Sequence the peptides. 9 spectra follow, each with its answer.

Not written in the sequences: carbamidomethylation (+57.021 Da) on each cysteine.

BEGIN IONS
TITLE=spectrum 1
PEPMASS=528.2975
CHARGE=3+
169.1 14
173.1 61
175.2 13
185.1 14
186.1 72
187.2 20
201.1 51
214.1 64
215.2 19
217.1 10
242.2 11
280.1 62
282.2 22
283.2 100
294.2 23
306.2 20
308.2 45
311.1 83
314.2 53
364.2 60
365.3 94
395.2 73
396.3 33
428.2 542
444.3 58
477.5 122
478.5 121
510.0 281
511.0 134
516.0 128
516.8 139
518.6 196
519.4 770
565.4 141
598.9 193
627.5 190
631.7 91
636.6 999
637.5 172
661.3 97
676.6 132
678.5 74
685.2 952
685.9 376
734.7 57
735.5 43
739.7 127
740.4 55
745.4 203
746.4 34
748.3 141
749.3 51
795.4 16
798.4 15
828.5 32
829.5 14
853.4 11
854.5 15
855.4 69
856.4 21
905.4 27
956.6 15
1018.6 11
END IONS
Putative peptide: NVDSNNK[Label:2H(4)]ELSIAIR[Label:13C(6)] - 0.99
Fragment annotation:
ion	m/z
y2	294.2
y3	365.3
y5	565.4
y5^2	283.2
y6	678.5
y12^2	685.2
b2	214.1
b8	905.4
b9	1018.6
b9^2	510.0
y7-18^2	395.2
y9-18^2	518.6
y12-18^2	676.6
b3-18	311.1
b8-18^2	444.3
b12-18^2	636.6
a2	186.1

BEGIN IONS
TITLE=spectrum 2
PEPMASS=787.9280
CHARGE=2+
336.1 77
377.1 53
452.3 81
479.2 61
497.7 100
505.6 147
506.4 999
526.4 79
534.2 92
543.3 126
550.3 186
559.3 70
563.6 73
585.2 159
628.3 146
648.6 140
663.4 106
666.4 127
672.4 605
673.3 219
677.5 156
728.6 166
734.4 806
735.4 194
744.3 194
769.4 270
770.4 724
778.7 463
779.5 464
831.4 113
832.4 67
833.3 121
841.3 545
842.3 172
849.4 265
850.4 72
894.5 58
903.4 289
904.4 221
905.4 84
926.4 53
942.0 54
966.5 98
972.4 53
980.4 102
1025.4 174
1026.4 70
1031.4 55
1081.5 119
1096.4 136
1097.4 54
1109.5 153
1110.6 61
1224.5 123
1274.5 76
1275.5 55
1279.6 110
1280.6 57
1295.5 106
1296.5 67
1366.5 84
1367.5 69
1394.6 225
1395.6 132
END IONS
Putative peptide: MFGIDR[Label:13C(6)]DAIAQAVR[Label:13C(6)] - 0.99
Fragment annotation:
ion	m/z
y4	479.2
y5	550.3
y6	663.4
y7	734.4
y8	849.4
y9^2	506.4
b3	336.1
b7	841.3
b9	1025.4
b10	1096.4
b11	1224.5
b12	1295.5
b13	1394.6
y8-18	831.4
precursor-18^2	778.7
y7 13C	735.4
b7 13C	842.3
y8 13C	850.4
b9 13C	1026.4
b10 13C	1097.4
b12 13C	1296.5
b13 13C	1395.6

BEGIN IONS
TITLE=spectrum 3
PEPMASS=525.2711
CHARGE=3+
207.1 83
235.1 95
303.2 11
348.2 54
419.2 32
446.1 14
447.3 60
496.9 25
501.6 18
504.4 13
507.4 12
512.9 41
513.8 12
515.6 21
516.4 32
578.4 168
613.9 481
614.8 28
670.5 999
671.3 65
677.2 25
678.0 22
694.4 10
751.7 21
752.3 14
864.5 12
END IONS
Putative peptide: AYIAYELNSVQHR[Label:13C(6)15N(4)] - 0.90
Fragment annotation:
ion	m/z
y8^2	496.9
y9^2	578.4
y10^2	613.9
y11^2	670.5
y11^3	447.3
y12^2	751.7
b2	235.1
b3	348.2
b4	419.2
a2	207.1

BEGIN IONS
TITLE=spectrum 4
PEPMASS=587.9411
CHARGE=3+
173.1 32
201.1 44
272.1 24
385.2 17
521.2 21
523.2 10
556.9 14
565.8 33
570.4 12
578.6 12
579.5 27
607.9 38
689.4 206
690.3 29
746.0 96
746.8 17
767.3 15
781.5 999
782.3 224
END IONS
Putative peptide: TVAIYSEQDTGQM[Oxidation]HR[Label:13C(6)15N(4)] - 0.90
Fragment annotation:
ion	m/z
y10^2	607.9
y11^2	689.4
y12^2	746.0
y13^2	781.5
y13^3	521.2
b2	201.1
b3	272.1
b4	385.2
a2	173.1

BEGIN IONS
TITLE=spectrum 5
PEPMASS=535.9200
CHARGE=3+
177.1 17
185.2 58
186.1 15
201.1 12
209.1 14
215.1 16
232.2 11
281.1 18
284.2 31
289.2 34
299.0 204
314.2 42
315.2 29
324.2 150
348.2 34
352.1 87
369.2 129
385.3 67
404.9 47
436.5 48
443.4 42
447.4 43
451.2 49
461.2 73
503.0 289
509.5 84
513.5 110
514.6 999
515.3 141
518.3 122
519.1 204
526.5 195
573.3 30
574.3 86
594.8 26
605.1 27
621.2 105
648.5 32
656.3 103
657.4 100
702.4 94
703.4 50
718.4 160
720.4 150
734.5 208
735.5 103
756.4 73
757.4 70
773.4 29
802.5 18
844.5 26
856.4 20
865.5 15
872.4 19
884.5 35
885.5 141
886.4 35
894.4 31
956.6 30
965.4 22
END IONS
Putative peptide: HGK[Label:13C(6)15N(2)]YM[Oxidation]ACCLLYR[Label:13C(6)15N(4)] - 0.90
Fragment annotation:
ion	m/z
y1	185.2
y2	348.2
y3	461.2
y4	574.3
y5	734.5
y6	894.4
y7	965.4
b7	872.4
b9^2	573.3
b3-17	314.2
b11-18^2	702.4
y5 13C	735.5

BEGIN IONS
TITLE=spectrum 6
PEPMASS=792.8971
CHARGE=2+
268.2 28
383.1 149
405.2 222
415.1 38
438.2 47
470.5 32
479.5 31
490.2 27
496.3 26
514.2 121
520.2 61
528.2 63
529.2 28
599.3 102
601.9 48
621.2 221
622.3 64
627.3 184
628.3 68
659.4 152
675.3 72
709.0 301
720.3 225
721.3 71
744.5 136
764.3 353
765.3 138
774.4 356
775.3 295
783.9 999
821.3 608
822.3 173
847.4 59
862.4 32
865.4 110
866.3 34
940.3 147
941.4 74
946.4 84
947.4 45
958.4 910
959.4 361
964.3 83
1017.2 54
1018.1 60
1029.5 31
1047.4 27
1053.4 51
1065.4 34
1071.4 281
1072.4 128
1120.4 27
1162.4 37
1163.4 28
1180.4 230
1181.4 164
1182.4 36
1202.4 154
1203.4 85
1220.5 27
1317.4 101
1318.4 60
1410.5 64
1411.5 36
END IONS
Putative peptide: PAVDMLHTVTDMVR - 0.99
Fragment annotation:
ion	m/z
y3	405.2
y4	520.2
y5	621.2
y6	720.3
y7	821.3
y8	958.4
y9	1071.4
y10	1202.4
y10^2	601.9
y11	1317.4
y11^2	659.4
y12^2	709.0
y13^2	744.5
b3	268.2
b4	383.1
b5	514.2
b6	627.3
b7	764.3
b8	865.4
b9	964.3
b10	1065.4
b11	1180.4
b13	1410.5
y9-18	1053.4
b5-18	496.3
b8-18	847.4
b9-18	946.4
b10-18	1047.4
a6	599.3
precursor-18^2	783.9
y5 13C	622.3
b6 13C	628.3
y6 13C	721.3
b7 13C	765.3
y7 13C	822.3
b8 13C	866.3
y8 13C	959.4
y9 13C	1072.4
b11 13C	1181.4
y10 13C	1203.4
y11 13C	1318.4
b13 13C	1411.5

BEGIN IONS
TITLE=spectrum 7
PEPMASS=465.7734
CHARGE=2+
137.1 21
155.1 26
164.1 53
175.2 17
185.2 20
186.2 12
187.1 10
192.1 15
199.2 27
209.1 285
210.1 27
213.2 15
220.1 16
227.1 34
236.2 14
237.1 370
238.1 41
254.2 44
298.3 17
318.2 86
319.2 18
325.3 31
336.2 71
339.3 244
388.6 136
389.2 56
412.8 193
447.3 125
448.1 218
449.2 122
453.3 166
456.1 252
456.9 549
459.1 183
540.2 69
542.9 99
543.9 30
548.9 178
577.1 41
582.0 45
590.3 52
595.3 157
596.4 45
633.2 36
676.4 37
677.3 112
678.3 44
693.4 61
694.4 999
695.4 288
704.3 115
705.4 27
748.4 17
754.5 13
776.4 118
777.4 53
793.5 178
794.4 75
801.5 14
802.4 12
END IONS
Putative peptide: HVVFGHVK[Label:13C(6)15N(2)] - 0.99
Fragment annotation:
ion	m/z
y1	155.1
y2	254.2
y4	448.1
y5	595.3
y6	694.4
y7	793.5
b2	237.1
b3	336.2
b5	540.2
b6	677.3
b7	776.4
y1-18	137.1
y6-18	676.4
b3-18	318.2
a2	209.1
precursor-18^2	456.9
y5 13C	596.4
b6 13C	678.3
y6 13C	695.4
b7 13C	777.4
y7 13C	794.4

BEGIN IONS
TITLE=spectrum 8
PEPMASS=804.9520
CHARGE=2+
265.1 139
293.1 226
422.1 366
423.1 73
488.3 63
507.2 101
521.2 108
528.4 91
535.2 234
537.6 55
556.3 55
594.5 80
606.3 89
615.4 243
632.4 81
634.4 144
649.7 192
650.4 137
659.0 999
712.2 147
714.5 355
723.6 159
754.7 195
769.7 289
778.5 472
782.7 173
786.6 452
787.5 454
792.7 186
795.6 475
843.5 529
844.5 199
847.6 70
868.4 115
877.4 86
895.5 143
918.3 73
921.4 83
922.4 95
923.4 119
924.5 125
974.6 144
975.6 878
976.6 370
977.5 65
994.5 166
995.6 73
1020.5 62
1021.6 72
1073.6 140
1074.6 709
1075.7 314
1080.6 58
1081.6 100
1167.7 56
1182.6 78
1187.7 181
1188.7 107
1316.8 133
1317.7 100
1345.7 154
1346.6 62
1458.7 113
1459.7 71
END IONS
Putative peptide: YEEIVK[Label:2H(4)]EVSTYIK[Label:2H(4)] - 0.99
Fragment annotation:
ion	m/z
y4	528.4
y5	615.4
y6	714.5
y7	843.5
y8	975.6
y8^2	488.3
y9	1074.6
y10	1187.7
y10^2	594.5
y11	1316.8
y11^2	659.0
y12^2	723.6
b2	293.1
b3	422.1
b4	535.2
b5	634.4
b7	895.5
b8	994.5
b9	1081.6
b10	1182.6
b11	1345.7
b12	1458.7
b7-18	877.4
a2	265.1
a4	507.2
a5	606.3
precursor-18^2	795.6
b3 13C	423.1
y7 13C	844.5
y8 13C	976.6
b8 13C	995.6
y9 13C	1075.7
y10 13C	1188.7
y11 13C	1317.7
b11 13C	1346.6
b12 13C	1459.7

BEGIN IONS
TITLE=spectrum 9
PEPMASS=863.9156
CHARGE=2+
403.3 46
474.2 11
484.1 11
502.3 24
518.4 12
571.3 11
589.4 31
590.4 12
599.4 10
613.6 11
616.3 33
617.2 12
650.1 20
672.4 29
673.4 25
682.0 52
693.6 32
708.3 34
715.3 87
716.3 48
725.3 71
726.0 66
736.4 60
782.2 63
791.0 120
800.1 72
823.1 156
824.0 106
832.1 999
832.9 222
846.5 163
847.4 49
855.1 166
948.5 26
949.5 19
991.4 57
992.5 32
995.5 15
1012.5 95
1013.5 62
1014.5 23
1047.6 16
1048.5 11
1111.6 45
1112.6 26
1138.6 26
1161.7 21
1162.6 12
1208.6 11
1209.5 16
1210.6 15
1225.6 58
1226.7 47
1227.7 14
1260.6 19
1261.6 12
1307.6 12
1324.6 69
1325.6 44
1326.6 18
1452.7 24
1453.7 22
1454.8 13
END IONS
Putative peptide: YNSHNVYIM[Oxidation]ADKQK - 0.99
Fragment annotation:
ion	m/z
y3	403.3
y5	589.4
y6	736.4
y8	1012.5
y9	1111.6
y10	1225.6
y11^2	682.0
y12^2	725.3
b4	502.3
b5	616.3
b6	715.3
b8	991.4
b9	1138.6
b10	1209.5
b11	1324.6
b12	1452.7
b13^2	791.0
precursor-18^2	855.1
y5 13C	590.4
b5 13C	617.2
b6 13C	716.3
b8 13C	992.5
y8 13C	1013.5
y9 13C	1112.6
b10 13C	1210.6
y10 13C	1226.7
b11 13C	1325.6
b12 13C	1453.7

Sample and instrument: This one is from Homo sapiens. The study searches for cellular proteins that bind the interferon-induced antiviral protein MX2 in human 293T cells. Tagged MX2, MX1, the MX2 R11-13A mutant, GFP or GFP fused to the MX2 amino-terminal domain, or empty vector were over-expressed in cells labelled by 3-plex SILAC, affinity purified, pooled and compared by binding protein ratios. Enzymatic digestion was performed using trypsin. Acquisition instrument: LTQ Orbitrap Velos. Fragment masses are of low resolution, good to about 0.5 m/z.